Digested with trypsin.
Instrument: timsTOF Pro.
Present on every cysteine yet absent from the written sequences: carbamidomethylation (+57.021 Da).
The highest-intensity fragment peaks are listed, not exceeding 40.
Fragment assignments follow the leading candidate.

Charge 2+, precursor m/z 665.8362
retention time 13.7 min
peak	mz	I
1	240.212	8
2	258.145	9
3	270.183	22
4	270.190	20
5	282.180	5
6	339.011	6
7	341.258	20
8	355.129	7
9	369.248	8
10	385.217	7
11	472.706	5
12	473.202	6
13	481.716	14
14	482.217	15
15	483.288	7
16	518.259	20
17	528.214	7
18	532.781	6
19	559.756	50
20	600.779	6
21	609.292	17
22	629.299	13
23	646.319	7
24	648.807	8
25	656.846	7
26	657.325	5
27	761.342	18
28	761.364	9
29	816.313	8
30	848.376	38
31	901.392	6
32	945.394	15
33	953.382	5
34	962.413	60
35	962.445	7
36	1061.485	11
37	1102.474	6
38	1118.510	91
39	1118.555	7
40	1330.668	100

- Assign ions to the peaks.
  258.145 = y2-NH3; 270.183 = b3; 369.248 = b4; 385.217 = y3-H2O; 472.706 = y8-H2O++; 473.202 = y8-NH3++; 481.716 = y8++; 482.217 = y8++ isotope; 483.288 = b5; 518.259 = y4; 559.756 = y10++; 600.779 = y11-NH3++; 609.292 = y11++; 629.299 = y5-NH3; 646.319 = y5; 657.325 = parent-NH3++; 761.342 = y6; 848.376 = y7; 945.394 = y8-NH3; 962.413 = y8; 1061.485 = y9; 1118.510 = y10; 1330.668 = parent

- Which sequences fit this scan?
  1. LVGVNSDQDQQK (near certain)

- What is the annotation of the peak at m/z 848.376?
  m/z 848.376: y7, the last 7 residues (SDQDQQK), charge 1+.